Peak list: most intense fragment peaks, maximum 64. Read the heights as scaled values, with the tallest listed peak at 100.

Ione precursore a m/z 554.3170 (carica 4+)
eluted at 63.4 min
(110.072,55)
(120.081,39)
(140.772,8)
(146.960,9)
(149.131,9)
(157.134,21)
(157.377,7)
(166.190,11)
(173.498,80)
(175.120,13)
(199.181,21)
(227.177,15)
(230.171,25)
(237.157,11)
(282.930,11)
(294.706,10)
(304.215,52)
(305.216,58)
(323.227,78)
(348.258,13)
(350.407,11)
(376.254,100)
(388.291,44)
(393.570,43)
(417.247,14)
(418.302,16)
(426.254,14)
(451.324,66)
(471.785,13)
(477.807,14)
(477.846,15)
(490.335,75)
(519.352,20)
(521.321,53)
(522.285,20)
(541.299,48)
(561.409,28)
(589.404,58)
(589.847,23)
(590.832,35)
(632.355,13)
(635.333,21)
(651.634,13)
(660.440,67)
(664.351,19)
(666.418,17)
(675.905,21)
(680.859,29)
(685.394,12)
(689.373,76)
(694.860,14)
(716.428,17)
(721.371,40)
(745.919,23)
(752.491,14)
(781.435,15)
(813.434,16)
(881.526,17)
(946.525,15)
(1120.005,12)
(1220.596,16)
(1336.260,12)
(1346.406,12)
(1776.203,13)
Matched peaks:
mz,ion
689.37,y9-CH4SO 2+
490.34,b2
660.44,b4
305.22,intact tag
589.40,b3
304.22,y2 2+
541.30,y6 2+
721.37,y9 2+
590.83,y7 2+
561.41,a3
664.35,y8 2+
813.43,y11 2+
781.44,y11-CH4SO 2+
417.25,y4-H2O 2+
426.25,y4 2+
632.36,y8-CH4SO 2+
175.12,y1
237.16,b2-NH3 2+
Best hit: K(+304.21)GVAINM(+15.99)VTEEDK(+304.21)R
Certainty: 0.99
Molecular formula: C82[13C]14H166N22[15N]4O30S
Calculated mass: 2213.2335 Da
Precursor error: +2.4 ppm
Backbone bonds with an ion: 10 of 13
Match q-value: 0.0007
Species: Mus musculus

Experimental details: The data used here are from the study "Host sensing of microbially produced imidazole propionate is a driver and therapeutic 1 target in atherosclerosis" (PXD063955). The sample is from Mus musculus. Protein cleavage by trypsin. Spectra were acquired by HCD fragmentation; the instrument was Orbitrap Fusion.